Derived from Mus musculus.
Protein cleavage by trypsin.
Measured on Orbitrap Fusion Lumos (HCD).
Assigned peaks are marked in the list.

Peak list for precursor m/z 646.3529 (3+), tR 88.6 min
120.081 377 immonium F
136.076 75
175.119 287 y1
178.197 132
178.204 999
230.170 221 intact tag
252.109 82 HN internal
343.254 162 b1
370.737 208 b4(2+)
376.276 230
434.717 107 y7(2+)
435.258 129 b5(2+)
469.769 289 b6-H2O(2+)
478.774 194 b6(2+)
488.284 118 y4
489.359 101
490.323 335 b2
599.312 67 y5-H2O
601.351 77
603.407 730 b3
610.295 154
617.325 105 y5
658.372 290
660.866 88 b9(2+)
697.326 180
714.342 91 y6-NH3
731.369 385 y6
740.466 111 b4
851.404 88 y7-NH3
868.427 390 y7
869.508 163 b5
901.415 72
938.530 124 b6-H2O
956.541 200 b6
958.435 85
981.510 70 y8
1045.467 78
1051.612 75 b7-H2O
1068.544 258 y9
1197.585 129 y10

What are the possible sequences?
[TMT6plex]-LFLHESIHNEVVDR - confident, 99%

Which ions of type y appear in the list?
y1, y4, y5, y6, y7, y8, y9 and y10.